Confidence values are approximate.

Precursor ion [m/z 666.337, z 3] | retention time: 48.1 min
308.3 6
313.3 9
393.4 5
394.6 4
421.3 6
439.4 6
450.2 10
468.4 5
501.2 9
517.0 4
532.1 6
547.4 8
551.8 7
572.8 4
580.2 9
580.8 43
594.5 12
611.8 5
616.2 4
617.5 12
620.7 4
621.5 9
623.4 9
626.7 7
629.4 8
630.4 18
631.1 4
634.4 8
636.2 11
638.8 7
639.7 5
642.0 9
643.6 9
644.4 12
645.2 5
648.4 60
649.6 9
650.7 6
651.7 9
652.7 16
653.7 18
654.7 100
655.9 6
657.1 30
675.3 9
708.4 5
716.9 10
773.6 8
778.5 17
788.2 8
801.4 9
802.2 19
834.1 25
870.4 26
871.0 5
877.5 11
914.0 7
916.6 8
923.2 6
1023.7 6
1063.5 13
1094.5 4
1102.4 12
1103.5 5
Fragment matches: 313.3 is y2 +C[Carbamidomethyl]K[Label:13C(6)]; 450.2 is y3 +H; 778.5 is y6 +SQL; 877.5 is y7 +V; 439.4 is y7^2+; 1063.5 is y9 +GE; 716.9 is y12^2+ +QLQ; 773.6 is y13^2+ +L; 802.2 is y14^2+ +G; 870.4 is y15^2+ +H; 580.8 is y15^3+; 623.4 is y16^3+ +Q; 653.7 is b12^2+; 675.3 is b6-18; 551.8 is b10-18^2+; 834.1 is b15-18^2+; 914.0 is b16-18^2+
Interpretation: EQHGLQLQGEVSQLHC[Carbamidomethyl]K[Label:13C(6)]
Conf.: 0.99
PTMs: carbamidomethylation on C16 and a heavy SILAC label on K17 | Theoretical neutral mass: 1995.9892 Da | Explained intensity: 32% | Backbone bonds with an ion: 11 of 16 | Protein's organism: Mus musculus | Neutral mass: 1995.989 Da | Order not shown by the fragments: Q6-Q8, G9-E10, Q13-L14, C16-K17

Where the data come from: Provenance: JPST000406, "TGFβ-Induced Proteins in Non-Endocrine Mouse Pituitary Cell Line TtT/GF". Sample source (organism): Mus musculus. The sample: strain: TtT/GF; material: cultured cells; silac mix: vehicle (light) and TGFβ (heavy); fraction: fraction 13. Digestion was done with trypsin. Tandem mass spectra were obtained on LTQ Orbitrap. Fragment masses are of low resolution, good to about 0.5 m/z.